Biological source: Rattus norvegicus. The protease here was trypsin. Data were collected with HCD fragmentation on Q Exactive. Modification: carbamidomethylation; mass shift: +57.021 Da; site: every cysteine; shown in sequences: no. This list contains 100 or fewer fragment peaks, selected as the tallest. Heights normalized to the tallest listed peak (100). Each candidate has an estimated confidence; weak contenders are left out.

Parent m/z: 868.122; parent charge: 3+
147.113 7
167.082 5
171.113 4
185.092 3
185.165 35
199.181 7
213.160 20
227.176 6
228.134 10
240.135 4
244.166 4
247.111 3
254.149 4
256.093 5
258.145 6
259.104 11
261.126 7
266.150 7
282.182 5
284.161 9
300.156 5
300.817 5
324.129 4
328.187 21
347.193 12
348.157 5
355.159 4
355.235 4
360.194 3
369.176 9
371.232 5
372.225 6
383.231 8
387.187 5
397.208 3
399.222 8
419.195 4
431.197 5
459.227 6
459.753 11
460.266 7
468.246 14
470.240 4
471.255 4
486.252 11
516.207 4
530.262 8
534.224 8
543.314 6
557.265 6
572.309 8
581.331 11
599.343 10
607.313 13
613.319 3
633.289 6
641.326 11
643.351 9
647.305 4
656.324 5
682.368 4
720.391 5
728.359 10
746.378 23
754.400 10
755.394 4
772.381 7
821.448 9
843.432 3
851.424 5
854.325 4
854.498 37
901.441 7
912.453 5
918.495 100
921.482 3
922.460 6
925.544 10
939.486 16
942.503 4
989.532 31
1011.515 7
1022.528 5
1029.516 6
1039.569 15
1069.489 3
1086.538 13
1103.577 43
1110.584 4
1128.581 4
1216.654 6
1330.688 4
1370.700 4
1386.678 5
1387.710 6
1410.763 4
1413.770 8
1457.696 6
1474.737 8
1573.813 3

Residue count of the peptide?
Number of residues: 25.

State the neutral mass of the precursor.
2601.344 Da. Working: subtract the proton mass 1.00728 from the m/z, then multiply by 3.

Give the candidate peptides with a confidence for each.
1) VIDASIM[Oxidation]PSVVSGNLNAPTIM[Oxidation]IAEK (99%)

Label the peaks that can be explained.
147.11 y1
167.08 internal-PS-H2O
185.09 internal-PS
185.17 a2
213.16 b2
228.13 internal-NL
258.15 y2-H2O
259.10 internal-SGN
261.13 internal-IM[Oxidation]
266.15 internal-PSV-H2O
284.16 internal-PSV
300.16 internal-IDA
328.19 b3
347.19 y3
348.16 internal-SIM[Oxidation]
383.23 internal-PSVV
387.19 internal-IDAS
399.22 b4
419.20 internal-ASIM[Oxidation]
431.20 internal-M[Oxidation]PSV
459.23 internal-PTIM[Oxidation]
459.75 y8^2
468.25 b5-H2O
486.25 b5
543.31 y5-CH4SO
572.31 internal-PTIM[Oxidation]I
581.33 b6-H2O
599.34 b6
607.31 y5
643.35 internal-PTIM[Oxidation]IA
720.39 y6
728.36 b7-H2O
746.38 b7
821.45 y7
843.43 b8
854.50 y8-CH4SO
912.45 b9-H2O
918.50 y8
989.53 y9
1011.52 b10-H2O
1029.52 b10
1086.54 y10-NH3
1103.58 y10
1110.58 b11-H2O
1128.58 b11
1216.65 y11
1330.69 y12
1370.70 y13-NH3
1386.68 b14
1387.71 y13
1410.76 y14-CH4SO
1474.74 y14
1573.81 y15

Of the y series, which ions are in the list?
y1, y3, y5, y6, y7, y8, y9, y10, y11, y12, y13, y14 and y15.

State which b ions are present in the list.
b2, b3, b4, b5, b6, b7, b8, b10, b11 and b14.